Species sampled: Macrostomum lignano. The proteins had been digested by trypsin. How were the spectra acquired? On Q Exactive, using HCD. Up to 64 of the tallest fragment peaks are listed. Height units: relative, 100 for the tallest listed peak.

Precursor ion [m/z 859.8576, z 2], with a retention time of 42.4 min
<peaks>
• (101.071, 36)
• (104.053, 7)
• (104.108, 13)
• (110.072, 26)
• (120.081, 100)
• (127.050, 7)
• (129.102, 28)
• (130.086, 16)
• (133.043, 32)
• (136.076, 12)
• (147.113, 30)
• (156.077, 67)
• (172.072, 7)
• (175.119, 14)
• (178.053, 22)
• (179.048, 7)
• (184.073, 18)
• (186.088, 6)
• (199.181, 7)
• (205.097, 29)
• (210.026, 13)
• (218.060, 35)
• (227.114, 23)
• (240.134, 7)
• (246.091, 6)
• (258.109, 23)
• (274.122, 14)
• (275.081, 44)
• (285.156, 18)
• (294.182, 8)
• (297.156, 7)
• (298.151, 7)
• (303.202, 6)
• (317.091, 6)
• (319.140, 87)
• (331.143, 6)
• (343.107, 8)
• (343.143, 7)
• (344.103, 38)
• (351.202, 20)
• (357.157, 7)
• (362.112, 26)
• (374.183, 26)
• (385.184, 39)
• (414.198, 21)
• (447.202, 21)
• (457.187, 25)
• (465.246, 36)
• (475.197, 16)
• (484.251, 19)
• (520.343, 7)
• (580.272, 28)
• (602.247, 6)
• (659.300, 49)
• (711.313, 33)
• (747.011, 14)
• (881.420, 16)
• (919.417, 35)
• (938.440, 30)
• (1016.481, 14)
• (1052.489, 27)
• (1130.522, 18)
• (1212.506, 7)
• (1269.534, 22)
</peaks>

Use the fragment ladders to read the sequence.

Since the precursor at m/z 859.8576 has charge 2+, its neutral mass is 1717.701 Da.

y ions: C-terminus first, starting mass water plus a proton (19.018):
y1 147.113: +128.095 = K
y2 294.182: +147.069 = F
y3 351.202: +57.020 = G
y4 465.246: +114.044 = N
y5 580.272: +115.026 = D
y6 711.313: +131.041 = M
y8 881.420: +170.107 = a gap, perhaps A + V, or G + L/I
y9 938.440: +57.020 = G
y10 1052.489: +114.049 = N
y11 1212.506: +160.017 = C(+57.02)
y12 1269.534: +57.028 = G
From: last y ion; to: whole peptide (MH+); difference: 449.17 = an unresolved gap

b series, N-terminal end first, starting from the mass of a proton (1.007):
b2 205.097: +204.090 = a gap, perhaps F + G
b3 319.140: +114.043 = N

The complement of y 1269.534 lies 131.04 from b 319.140: M

Combined: [204.090 Da]NMGC(cam)NG[170.107 Da]MDNGFK. These steps give only the mass of each gap.

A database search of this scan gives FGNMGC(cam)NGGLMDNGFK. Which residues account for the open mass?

Gap 204.090 -> FG (204.090)
Gap 170.107 -> GL (170.106)
Total: 1717.701 Da calculated, 1717.701 Da from the precursor.

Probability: 0.99
Fragment annotation: 147.11 [y1]; 294.18 [y2]; 351.20 [y3]; 465.25 [y4]; 580.27 [y5]; 711.31 [y6]; 881.42 [y8]; 938.44 [y9]; 1052.49 [y10]; 1212.51 [y11]; 1269.53 [y12]; 205.10 [b2]; 319.14 [b3]; 129.10 [y1-H2O]; 130.09 [y1-NH3]; 104.05 [imm(M)]; 120.08 [imm(F)]; 133.04 [imm(C(cam))]